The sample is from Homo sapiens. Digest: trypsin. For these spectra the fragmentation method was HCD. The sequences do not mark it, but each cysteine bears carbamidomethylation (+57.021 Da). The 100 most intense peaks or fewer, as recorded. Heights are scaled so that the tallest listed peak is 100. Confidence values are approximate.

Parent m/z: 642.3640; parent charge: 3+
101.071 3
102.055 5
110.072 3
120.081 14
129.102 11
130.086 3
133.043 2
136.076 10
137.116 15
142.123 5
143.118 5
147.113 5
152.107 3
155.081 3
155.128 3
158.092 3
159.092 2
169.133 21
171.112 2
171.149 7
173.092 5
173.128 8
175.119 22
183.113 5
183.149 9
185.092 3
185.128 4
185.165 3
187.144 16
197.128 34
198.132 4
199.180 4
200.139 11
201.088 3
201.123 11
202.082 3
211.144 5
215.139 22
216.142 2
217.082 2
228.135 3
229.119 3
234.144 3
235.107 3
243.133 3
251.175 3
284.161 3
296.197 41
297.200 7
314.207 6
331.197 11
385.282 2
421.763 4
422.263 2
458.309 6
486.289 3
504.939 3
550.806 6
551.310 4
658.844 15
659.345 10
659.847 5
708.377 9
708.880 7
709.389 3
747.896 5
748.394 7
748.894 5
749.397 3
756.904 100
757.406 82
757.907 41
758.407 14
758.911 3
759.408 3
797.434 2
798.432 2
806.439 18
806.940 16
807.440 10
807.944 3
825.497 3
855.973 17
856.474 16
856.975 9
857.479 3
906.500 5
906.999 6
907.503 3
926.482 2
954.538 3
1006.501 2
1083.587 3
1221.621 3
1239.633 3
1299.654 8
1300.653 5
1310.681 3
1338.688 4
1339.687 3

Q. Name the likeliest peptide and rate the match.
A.
- LTVVPVSEEEVREALVR [99%]

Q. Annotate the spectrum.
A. 175.119 [y1], 458.309 [y4], 421.763 [y7++], 486.289 [y8++], 550.806 [y9++], 658.844 [y11++], 708.377 [y12++], 756.904 [y13++], 806.439 [y14++], 855.973 [y15++], 906.500 [y16++], 215.139 [b2], 314.207 [b3], 158.092 [y1-NH3], 825.497 [y7-NH3], 954.538 [y8-NH3], 1083.587 [y9-NH3], 1299.654 [y11-NH3], 747.896 [y13-H2O++], 748.394 [y13-NH3++], 797.434 [y14-H2O++], 197.128 [b2-H2O], 296.197 [b3-H2O], 187.144 [a2], 173.092 [internal EA-CO], 173.128 [internal TV-CO], 183.113 [internal TV-H2O], 185.128 [internal AL], 201.088 [internal EA], 201.123 [internal TV], 217.082 [internal SE], 229.119 [internal EV], 284.161 [internal PVS], 102.055 [imm E], 198.132 [b2-H2O M+1], 216.142 [b2 M+1], 297.200 [b3-H2O M+1], 422.263 [y7++ M+1], 551.310 [y9++ M+1], 659.345 [y11++ M+1], 659.847 [y11++ M+2], 708.880 [y12++ M+1], 748.894 [y13-NH3++ M+1], 749.397 [y13-NH3++ M+2], 757.406 [y13++ M+1], 757.907 [y13++ M+2], 758.407 [y13++ M+3], 806.940 [y14++ M+1], 807.440 [y14++ M+2], 807.944 [y14++ M+3], 856.474 [y15++ M+1], 856.975 [y15++ M+2], 857.479 [y15++ M+3], 906.999 [y16++ M+1], 907.503 [y16++ M+2], 1300.653 [y11-NH3 M+1]

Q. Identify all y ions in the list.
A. y1, y4, y7, y8, y9, y11, y12, y13, y14, y15 and y16.

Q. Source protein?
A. Phenylethanolamine N-methyltransferase (PNMT, P11086), residues 229 to 245.